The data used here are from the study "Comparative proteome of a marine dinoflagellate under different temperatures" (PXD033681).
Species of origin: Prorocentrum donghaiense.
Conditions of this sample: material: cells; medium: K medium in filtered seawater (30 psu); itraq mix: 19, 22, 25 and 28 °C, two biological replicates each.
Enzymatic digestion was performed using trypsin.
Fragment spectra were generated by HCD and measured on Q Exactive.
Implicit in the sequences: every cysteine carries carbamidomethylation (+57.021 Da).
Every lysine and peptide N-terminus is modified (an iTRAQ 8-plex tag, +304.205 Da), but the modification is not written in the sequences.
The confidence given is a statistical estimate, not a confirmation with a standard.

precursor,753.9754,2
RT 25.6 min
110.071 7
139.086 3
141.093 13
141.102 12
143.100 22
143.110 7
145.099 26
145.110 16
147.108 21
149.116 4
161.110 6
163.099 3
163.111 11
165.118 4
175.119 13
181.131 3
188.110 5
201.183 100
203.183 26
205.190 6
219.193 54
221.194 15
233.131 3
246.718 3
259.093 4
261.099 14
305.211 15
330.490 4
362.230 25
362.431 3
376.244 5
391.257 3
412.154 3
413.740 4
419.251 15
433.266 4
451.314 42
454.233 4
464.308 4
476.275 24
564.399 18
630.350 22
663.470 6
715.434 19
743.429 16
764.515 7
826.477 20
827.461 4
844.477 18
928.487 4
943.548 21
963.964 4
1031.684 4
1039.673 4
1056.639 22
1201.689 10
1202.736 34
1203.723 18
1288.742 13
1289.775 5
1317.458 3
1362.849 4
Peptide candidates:
- GGGPGITVIK [99%]
Modified residues: only the fixed ones
Share of listed intensity explained: 36%
Bond coverage: 8 of 9
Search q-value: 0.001
Protein: RRM domain-containing protein (PCOR1329_LOCUS14452, A0ABN9QT83)
Precursor neutral mass: 1505.936 Da
Marked peaks:
- 451.314: y1
- 564.399: y2
- 663.470: y3
- 764.515: y4
- 1031.684: y7
- 362.230: b1
- 419.251: b2
- 476.275: b3
- 630.350: b5
- 743.429: b6
- 844.477: b7
- 943.548: b8
- 1056.639: b9
- 826.477: b7-H2O
- 391.257: a2
- 715.434: a6
- 305.211: tag ion